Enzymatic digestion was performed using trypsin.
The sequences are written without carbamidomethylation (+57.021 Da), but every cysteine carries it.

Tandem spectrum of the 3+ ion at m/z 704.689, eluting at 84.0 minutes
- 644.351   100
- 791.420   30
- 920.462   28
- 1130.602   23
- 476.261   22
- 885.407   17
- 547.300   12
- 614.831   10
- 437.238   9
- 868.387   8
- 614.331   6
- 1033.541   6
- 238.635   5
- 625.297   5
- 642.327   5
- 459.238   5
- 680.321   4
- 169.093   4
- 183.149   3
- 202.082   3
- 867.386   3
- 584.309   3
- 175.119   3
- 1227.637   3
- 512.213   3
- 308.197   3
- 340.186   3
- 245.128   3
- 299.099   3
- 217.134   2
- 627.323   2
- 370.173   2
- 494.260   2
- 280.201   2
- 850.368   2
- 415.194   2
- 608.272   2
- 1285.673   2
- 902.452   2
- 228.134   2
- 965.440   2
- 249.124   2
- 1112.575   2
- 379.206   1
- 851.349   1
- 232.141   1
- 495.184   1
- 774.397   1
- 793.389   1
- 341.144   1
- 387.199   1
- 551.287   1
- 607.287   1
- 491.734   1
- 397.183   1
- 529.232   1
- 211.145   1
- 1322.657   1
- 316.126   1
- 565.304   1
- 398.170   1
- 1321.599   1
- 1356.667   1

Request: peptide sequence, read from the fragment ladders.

Taking the precursor at m/z 704.689 with its charge of 3+, we get a neutral mass of 2111.045 Da.

y series read C-terminus first; origin at water plus a proton (19.018):
y1 175.119: +156.101 = R
y2 232.141: +57.022 = G
y3 379.206: +147.065 = F
y4 476.261: +97.055 = P
y5 547.300: +71.039 = A
y6 644.351: +97.051 = P
y7 791.420: +147.069 = F
y8 920.462: +129.042 = E
y9 1033.541: +113.079 = L/I
y10 1130.602: +97.061 = P
How far from the last y ion to MH+? 981.45 = a gap of unknown composition

The b ions, taken from the N-terminus, build up from a proton (1.007):
b2 202.082: +201.075 = a gap consistent with N + S
b(n) 316.126: +114.044 = perhaps N, or G + G
b(n) 415.194: +99.068 = V
b(n) 529.232: +114.038 = N
b(n) 642.327: +113.095 = L/I
b(n) 885.407: +243.080 = a gap consistent with D + Q, or E + N

b 885.407 plus y 1130.602 differs from the neutral mass plus two protons by 97.05 = P

Reading, N- to C-terminus: {201.075}{114.044}VNL{243.080}PPLEFPAPFGR (unresolved stretches are given as masses). L = Leu or Ile.

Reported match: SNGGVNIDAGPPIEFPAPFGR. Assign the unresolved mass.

201.075 Da is SN, whose residues add up to 201.075.
114.044 Da is GG, whose residues add up to 114.043.
243.080 Da is DAG, whose residues add up to 243.086.
Calculated mass 2111.044 Da; observed 2111.045 Da.

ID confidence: very strong, 99%
Peaks accounted for:
175.119 y1
183.149 internal PI-CO
202.082 b2
211.145 internal PI
217.134 internal FP-CO
228.134 internal NI
232.141 y2
238.635 y4++
245.128 internal FP
299.099 b4-NH3
308.197 internal PPI
316.126 b4
340.186 internal PIE
341.144 internal DAGP
379.206 y3
387.199 a5
397.183 b5-H2O
398.170 b5-NH3
415.194 b5
437.238 internal PPIE
459.238 y4-NH3
476.261 y4
512.213 b6-NH3
529.232 b6
547.300 y5
584.309 internal PPIEF
614.331 y11++
625.297 b7-NH3
627.323 y6-NH3
642.327 b7
644.351 y6
774.397 y7-NH3
791.420 y7
868.387 b10-NH3
885.407 b10
902.452 y8-H2O
920.462 y8
965.440 b11-NH3
1033.541 y9
1130.602 y10